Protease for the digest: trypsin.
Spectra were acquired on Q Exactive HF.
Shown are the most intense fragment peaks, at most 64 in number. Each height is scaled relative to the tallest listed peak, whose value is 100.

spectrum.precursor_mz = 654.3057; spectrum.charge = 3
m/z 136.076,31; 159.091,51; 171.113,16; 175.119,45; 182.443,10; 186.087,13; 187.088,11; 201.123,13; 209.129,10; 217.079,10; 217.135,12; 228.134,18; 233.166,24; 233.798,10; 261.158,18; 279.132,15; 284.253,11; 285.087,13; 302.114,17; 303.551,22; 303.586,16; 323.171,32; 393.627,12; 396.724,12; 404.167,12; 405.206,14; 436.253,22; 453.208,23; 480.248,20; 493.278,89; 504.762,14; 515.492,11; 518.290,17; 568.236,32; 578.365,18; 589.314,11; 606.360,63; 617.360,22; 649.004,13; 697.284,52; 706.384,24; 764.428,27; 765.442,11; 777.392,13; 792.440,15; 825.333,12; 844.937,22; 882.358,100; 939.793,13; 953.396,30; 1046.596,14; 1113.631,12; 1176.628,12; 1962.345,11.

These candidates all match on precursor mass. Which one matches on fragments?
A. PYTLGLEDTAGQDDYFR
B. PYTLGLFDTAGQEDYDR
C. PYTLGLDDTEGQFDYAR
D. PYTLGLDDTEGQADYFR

Which one? B, PYTLGLFDTAGQEDYDR. Count of matched b and y ions: 1 for A, 7 for B, 1 for C and 1 for D.

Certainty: very high
Marked peaks:
y1: 175.12
y3: 453.21
y4: 568.24
y5: 697.28
y6: 825.33
y7: 882.36
y8: 953.40
y6-H2O(2+): 404.17
immonium Y: 136.08